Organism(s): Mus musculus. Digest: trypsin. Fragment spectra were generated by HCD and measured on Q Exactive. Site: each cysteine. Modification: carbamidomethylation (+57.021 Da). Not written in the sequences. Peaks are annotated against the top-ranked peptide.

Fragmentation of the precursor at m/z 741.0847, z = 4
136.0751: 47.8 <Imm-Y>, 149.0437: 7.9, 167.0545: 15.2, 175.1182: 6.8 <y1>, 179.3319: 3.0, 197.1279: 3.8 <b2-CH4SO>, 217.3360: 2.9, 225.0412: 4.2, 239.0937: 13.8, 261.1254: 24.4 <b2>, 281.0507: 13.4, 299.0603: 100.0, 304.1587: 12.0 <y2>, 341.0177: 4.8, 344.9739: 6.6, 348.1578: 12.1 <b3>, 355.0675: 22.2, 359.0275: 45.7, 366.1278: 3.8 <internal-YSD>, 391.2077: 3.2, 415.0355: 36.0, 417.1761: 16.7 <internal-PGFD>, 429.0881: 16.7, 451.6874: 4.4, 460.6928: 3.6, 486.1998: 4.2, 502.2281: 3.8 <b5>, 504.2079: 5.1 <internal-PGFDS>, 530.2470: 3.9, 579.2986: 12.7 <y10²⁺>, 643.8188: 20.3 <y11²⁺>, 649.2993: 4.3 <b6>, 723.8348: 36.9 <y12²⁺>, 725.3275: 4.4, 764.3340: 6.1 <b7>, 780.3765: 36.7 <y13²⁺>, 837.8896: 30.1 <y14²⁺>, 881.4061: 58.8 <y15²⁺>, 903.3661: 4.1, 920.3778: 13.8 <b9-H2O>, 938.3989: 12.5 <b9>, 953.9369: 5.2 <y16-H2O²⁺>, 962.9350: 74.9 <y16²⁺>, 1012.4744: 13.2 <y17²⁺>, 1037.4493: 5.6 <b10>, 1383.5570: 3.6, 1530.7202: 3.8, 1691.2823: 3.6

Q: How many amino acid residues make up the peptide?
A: Number of residues: 26.

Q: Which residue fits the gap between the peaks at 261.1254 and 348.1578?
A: The match is serine (S): gap 87.0324, residue mass 87.0320.

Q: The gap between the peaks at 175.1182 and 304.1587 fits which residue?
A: A difference of 129.0405 is observed; it matches glutamate (E), residue mass 129.0426.

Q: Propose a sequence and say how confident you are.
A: M[Oxidation]LSPGFDSSVYSDLCEATEAVRPEER [very high, 99%]

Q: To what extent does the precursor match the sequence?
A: Since the calculated m/z is 741.0865, the error works out to -2.4 ppm.

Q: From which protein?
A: ADAMTS-like protein 2 (Adamtsl2, Q7TSK7), residues 658 to 683.

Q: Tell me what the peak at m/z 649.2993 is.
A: The ion b6 gives the peak at m/z 649.2993; it corresponds to the first 6 residues (MLSPGF), charge 1+.

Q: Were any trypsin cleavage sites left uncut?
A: No site was missed.